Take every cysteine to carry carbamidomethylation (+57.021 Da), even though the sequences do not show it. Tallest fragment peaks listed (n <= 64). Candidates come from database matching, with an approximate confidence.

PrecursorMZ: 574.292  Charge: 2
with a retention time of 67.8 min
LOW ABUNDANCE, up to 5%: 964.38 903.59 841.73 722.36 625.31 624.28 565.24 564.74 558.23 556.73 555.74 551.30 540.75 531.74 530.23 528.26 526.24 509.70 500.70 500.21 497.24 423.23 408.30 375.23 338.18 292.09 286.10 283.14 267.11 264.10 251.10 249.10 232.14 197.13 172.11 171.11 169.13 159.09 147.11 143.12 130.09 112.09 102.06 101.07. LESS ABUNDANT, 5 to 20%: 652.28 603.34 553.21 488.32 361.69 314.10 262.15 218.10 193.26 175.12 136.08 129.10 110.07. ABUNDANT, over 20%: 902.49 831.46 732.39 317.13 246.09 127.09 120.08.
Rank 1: [+43.0058]-AMAVEDIISR - confident
Intensity explained: 53%
Source protein: Complement component C8 alpha chain (C8A, P07357)
Species: Homo sapiens
Peaks accounted for:
Imm-E 102.06
Imm-R-NH3 112.09
int. AV-CO 143.12
int. AV 171.11
y_1 175.12
a_2 218.10
b_2 246.09
y_2 262.15
b_3 317.13
y_3 375.23
y_4 488.32
y_5 603.34
y_6 732.39
y_7 831.46
y_8 902.49

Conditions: The specimen is from Homo sapiens. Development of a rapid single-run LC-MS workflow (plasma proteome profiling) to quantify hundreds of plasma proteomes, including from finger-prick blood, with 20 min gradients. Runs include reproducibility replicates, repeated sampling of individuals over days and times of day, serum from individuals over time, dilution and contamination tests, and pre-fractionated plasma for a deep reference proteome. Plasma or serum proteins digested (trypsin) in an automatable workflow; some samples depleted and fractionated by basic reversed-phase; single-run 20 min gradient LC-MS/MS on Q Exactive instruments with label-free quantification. Experimental condition: extract: depleted plasma, basic reversed-phase peptide fraction; fraction: 5. The proteins had been digested by trypsin. Acquired with HCD fragmentation.